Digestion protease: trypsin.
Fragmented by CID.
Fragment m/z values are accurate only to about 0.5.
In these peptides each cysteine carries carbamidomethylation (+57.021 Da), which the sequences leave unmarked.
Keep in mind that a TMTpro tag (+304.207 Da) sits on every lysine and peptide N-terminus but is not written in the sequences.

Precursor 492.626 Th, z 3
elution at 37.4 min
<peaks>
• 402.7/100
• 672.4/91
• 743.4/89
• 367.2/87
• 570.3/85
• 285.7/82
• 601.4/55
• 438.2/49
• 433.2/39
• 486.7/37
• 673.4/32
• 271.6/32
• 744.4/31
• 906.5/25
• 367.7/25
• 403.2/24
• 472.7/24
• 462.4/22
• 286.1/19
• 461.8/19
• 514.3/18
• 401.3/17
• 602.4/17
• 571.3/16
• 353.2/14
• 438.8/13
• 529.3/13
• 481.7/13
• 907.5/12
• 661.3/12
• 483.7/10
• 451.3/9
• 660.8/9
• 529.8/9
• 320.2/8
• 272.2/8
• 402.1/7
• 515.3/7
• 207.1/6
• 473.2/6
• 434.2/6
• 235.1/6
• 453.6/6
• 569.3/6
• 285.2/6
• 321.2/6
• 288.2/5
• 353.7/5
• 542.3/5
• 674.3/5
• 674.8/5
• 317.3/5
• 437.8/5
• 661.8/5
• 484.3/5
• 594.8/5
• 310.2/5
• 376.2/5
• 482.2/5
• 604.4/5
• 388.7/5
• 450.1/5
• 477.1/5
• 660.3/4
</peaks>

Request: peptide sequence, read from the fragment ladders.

The precursor at m/z 492.626 with charge 3+ has a neutral mass of 1474.856 Da.

y series read C-terminus first; origin at water plus a proton (19.018):
y2 288.2: +269.2 = a gap, perhaps L/I + R
y3 401.3: +113.1 = L/I
y4 514.3: +113.0 = L/I
y5 601.4: +87.1 = S
y6 672.4: +71.0 = A
y7 743.4: +71.0 = A
y8 906.5: +163.1 = Y
From the last y ion up to MH+: 569.4 = a gap, perhaps H + Q, after taking off the terminal +304.21

Reading from the N-terminal end, the b series starts at a proton (1.007):
b1 376.2: +375.2 = A with the terminal +304.21
b2 433.2: +57.0 = G
b3 570.3: +137.1 = H

Putting the steps together: AGHYAASLL[269.2 Da]. This is not a full sequence. L stands for leucine or isoleucine, which have the same mass.

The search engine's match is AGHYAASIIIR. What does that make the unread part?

269.2 Da is IR, whose residues add up to 269.185.
Peptide mass: 1474.858 Da (calculated).

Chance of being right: 0.99
Identified fragments:
285.7 b3++
288.2 y2
367.2 b4++
376.2 b1
401.3 y3
402.7 b5++
433.2 b2
434.2 b2 iso1
438.2 b6++
472.7 b7-H2O++
481.7 b7++
486.7 p-H2O+++
514.3 y4
515.3 y4 iso1
529.3 b8-H2O++
570.3 b3
571.3 b3 iso1
594.8 b9++
601.4 y5
602.4 y5 iso1
672.4 y6
673.4 y6 iso1
743.4 y7
744.4 y7 iso1
906.5 y8
907.5 y8 iso1